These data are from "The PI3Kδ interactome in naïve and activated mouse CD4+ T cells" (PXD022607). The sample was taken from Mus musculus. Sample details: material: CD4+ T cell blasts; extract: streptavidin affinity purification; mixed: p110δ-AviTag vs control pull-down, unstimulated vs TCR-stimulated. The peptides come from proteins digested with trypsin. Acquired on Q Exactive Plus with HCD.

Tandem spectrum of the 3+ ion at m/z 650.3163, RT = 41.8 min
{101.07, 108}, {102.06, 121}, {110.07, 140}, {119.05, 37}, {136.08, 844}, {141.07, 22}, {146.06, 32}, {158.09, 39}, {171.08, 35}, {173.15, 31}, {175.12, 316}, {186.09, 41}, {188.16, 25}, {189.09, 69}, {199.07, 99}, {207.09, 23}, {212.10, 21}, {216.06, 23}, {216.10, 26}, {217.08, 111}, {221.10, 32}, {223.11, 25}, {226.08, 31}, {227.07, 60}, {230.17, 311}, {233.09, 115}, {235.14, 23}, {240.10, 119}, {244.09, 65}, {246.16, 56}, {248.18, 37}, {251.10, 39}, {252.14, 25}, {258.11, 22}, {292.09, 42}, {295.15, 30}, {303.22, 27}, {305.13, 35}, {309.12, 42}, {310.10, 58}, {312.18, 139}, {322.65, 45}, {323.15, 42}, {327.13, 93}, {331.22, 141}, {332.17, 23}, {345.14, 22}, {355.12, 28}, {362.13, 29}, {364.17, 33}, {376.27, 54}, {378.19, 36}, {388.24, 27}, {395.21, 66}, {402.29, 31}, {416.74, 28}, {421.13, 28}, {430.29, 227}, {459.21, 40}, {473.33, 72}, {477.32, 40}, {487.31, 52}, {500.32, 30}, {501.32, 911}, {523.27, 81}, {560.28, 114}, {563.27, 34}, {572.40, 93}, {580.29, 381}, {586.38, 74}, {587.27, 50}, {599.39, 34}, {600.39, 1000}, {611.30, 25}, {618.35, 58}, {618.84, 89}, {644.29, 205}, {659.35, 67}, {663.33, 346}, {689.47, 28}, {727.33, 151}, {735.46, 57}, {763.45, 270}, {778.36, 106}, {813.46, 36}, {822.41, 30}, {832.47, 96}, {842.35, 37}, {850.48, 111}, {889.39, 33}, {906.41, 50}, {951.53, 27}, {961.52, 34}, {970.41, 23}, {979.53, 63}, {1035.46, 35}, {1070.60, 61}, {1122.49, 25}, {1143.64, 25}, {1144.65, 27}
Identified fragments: 175.12 [y1], 312.18 [y2], 459.21 [y3], 587.27 [y4], 644.29 [y5], 322.65 [y5^2], 727.33 [y6], 364.17 [y6^2], 842.35 [y7], 970.41 [y8], 331.22 [b1], 430.29 [b2], 501.32 [b3], 600.39 [b4], 763.45 [b5], 850.48 [b6], 979.53 [b7], 158.09 [y1-NH3], 295.15 [y2-NH3], 395.21 [y3-CH4SO], 523.27 [y4-CH4SO], 580.29 [y5-CH4SO], 663.33 [y6-CH4SO], 332.17 [y6-CH4SO^2], 778.36 [y7-CH4SO], 906.41 [y8-CH4SO], 1035.46 [y9-CH4SO], 1122.49 [y10-CH4SO], 832.47 [b6-H2O], 961.52 [b7-H2O], 303.22 [a1], 402.29 [a2], 473.33 [a3], 572.40 [a4], 735.46 [a5], 951.53 [a7], 141.07 [int. T[Dehydrated]G], 171.08 [int. DT[Dehydrated]-CO], 186.09 [int. GQ], 189.09 [int. SE-CO], 199.07 [int. DT[Dehydrated]], 216.10 [int. QD-CO], 217.08 [int. SE], 223.11 [int. YS-CO], 233.09 [int. YS-H2O], 240.10 [int. EQ-H2O], 244.09 [int. QD], 251.10 [int. YS], 258.11 [int. EQ], 309.12 [int. QDT[Dehydrated]-H2O], 327.13 [int. QDT[Dehydrated]], 345.14 [int. SEQ], 101.07 [imm(Q)], 102.06 [imm(E)], 110.07 [imm(H)], 136.08 [imm(Y)], 230.17 [intact tag]
Leading candidate: [TMT6plex]-TVAVYSEQDT[Dehydrated]GQM[Oxidation]HR
Posterior probability: 0.90
Elemental formula: C79[13C]4H130N23[15N]O28S
Precursor mass error: -2.1 ppm
Explained intensity: 82%
Backbone bonds with an ion: 14 of 14
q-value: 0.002
Observed mass: 1947.927 Da